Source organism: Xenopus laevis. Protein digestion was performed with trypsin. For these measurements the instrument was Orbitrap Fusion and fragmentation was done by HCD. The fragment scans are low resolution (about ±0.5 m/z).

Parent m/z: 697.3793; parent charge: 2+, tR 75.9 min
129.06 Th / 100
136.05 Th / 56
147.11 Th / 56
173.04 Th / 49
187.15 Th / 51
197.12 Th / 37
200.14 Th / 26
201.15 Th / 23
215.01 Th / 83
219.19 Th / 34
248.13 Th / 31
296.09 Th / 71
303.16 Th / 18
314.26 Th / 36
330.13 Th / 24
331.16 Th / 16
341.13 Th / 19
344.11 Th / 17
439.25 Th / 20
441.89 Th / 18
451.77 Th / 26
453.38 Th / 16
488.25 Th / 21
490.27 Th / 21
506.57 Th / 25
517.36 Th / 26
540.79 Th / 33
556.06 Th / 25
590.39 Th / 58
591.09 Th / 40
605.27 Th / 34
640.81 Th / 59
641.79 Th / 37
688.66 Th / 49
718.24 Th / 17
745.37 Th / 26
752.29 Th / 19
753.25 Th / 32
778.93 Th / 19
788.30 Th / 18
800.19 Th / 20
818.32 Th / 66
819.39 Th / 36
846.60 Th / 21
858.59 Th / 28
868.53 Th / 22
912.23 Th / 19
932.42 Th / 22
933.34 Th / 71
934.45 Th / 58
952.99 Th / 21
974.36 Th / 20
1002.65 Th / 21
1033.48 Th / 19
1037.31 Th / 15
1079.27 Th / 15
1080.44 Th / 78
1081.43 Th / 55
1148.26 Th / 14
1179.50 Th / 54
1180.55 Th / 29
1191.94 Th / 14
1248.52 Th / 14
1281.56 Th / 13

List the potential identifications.
LTVFDWDRLTK
Confidence: 99%

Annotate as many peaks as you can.
129.06 [y1-H2O]; 147.11 [y1]; 187.15 [a2]; 197.12 [b2-H2O]; 215.01 [b2]; 248.13 [y2]; 296.09 [b3-H2O]; 344.11 [y3-NH3]; 517.36 [y4 or b8 2+]; 540.79 [y8 2+]; 590.39 [y9 2+]; 640.81 [y10 2+]; 688.66 [p-H2O 2+]; 818.32 [y6]; 819.39 [y6 M+1]; 933.34 [y7]; 1033.48 [b8]; 1080.44 [y8]; 1081.43 [y8 M+1]; 1179.50 [y9]; 1180.55 [y9 M+1]